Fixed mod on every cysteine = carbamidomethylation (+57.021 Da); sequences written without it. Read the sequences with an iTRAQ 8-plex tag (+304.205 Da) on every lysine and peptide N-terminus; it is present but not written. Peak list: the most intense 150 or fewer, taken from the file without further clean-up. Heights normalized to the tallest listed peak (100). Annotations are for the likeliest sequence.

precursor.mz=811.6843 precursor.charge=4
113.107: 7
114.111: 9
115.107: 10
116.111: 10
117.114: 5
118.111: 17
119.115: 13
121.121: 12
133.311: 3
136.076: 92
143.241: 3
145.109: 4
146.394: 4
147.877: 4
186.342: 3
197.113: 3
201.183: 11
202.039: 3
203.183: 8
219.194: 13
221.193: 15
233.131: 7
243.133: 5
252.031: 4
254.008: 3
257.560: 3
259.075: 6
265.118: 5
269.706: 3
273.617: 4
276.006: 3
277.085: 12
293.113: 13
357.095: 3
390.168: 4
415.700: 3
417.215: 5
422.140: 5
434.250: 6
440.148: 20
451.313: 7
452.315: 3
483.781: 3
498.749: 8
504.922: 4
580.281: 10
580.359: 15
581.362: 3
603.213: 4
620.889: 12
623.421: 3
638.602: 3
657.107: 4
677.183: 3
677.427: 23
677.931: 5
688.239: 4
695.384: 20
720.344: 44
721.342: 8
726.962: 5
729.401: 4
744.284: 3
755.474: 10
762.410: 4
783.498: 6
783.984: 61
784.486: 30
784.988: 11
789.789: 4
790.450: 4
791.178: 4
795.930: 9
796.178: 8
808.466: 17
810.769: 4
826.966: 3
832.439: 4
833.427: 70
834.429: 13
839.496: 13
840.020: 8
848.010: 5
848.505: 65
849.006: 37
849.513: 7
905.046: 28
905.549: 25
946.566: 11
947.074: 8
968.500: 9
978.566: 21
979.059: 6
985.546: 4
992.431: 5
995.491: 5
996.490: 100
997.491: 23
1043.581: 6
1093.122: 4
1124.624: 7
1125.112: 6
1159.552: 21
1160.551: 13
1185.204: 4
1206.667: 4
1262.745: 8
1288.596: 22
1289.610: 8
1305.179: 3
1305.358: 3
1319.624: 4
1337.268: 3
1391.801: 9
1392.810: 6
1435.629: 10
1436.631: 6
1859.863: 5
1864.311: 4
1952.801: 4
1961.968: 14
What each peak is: b6 = 996.49; imm Y = 136.08; b5 = 833.43; y10++ = 848.51; y9++ = 783.98; b4 = 720.34; y10++ M+1 = 849.01; y9++ M+1 = 784.49; y11++ = 905.05; y11++ M+1 = 905.55; b6 M+1 = 997.49; y6++ = 677.43; b8 = 1288.60; b7 = 1159.55; y12++ = 978.57; y3 = 695.38; internal-YEM[Oxidation] = 440.15; y4 = 808.47; reporter = 118.11; y2 = 580.36; b7 M+1 = 1160.55; reporter = 119.12; b5 M+1 = 834.43; internal-YE = 293.11; y10-H2O++ = 839.50; internal-EM[Oxidation] = 277.09; y5++ = 620.89; reporter = 121.12; y9++ M+2 = 784.99; y12-CH4SO++ = 946.57; reporter = 116.11; reporter = 115.11; b9 = 1435.63; y8++ = 755.47; reporter = 114.11; a6 = 968.50; b8 M+1 = 1289.61; b4 M+1 = 721.34; y12-CH4SO++ M+1 = 947.07; reporter = 113.11; y1 = 451.31; y14++ = 1124.62; y10++ M+2 = 849.51; b1 = 434.25; b9 M+1 = 1436.63; y12++ M+1 = 979.06; y14++ M+1 = 1125.11; internal-EM[Oxidation]-H2O = 259.08; internal-IE = 243.13; internal-YE-CO = 265.12; reporter = 117.11; internal-YEM[Oxidation]-H2O = 422.14; y7++ = 726.96; y6++ M+1 = 677.93; internal-EM[Oxidation]I = 390.17; y4-H2O = 790.45; internal-YYEM[Oxidation] = 603.21; y2 M+1 = 581.36; y1 M+1 = 452.32
Plausible peptides:
#1 EGNDLYYEM[Oxidation]IEGGVIKIDEK (very high, 99%)
Calculated mass: 3242.7149 Da
Share of listed intensity explained: 77%
Backbone bonds with an ion: 17 of 19
Observed mass: 3242.708 Da
Order not fixed by the main ion series: G2-D4

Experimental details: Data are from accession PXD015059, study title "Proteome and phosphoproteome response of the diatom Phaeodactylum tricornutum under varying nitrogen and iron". The sample under study is from Phaeodactylum tricornutum. Sample conditions: material: cells; fraction: fraction 2. Spectrometer: LTQ Orbitrap Velos.